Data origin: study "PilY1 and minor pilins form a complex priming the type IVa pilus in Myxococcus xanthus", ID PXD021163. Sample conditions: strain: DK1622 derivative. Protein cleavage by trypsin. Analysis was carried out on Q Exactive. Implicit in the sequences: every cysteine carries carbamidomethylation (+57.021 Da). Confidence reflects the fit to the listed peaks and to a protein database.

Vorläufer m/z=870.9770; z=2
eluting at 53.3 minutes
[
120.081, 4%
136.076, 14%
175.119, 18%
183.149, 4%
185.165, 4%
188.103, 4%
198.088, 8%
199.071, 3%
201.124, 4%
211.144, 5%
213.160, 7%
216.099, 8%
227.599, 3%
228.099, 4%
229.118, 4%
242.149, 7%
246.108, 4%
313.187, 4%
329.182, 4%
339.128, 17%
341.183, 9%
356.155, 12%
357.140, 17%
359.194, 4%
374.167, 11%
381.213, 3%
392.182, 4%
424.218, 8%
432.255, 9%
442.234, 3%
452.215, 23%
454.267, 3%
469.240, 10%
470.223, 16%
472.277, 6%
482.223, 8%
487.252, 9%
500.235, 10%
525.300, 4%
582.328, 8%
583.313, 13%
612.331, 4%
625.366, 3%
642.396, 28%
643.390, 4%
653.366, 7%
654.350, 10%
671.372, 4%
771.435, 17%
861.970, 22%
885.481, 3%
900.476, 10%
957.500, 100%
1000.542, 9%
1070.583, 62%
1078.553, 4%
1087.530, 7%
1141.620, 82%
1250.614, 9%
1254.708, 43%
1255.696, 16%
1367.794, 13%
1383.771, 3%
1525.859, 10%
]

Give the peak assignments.
- y9, 957.500
- y11, 1141.620
- y10, 1070.583
- y12, 1254.708
- y6, 642.396
- prec-H2O++, 861.970
- y1, 175.119
- b4-NH3, 357.140
- y7, 771.435
- b5-NH3, 470.223
- b6-NH3, 583.313
- y13, 1367.794
- b4-H2O, 356.155
- b4, 374.167
- b5-H2O, 469.240
- b7-NH3, 654.350
- y8, 900.476
- y15, 1525.859
- b5, 487.252
- y4, 432.255
- b2-H2O, 198.088
- b2, 216.099
- b6-H2O, 582.328
- int(ALG), 242.149
- b7-H2O, 653.366
- int(PI), 211.144
- int(SL), 201.124
- int(SGTL), 359.194
- a2, 188.103
- int(PI-CO), 183.149
- int(SGT-H2O), 228.099
- b7, 671.372
- int(SGT), 246.108
- y8-NH3++, 442.234
- b2-NH3, 199.071
- y6-NH3, 625.366

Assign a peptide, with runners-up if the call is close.
1. QSGTLLALGEEPIGSLR (confidence 0.99)

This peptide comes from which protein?
2-oxoisovalerate dehydrogenase subunit alpha (MXAN_4564, Q1D3P1), residues 85 to 101.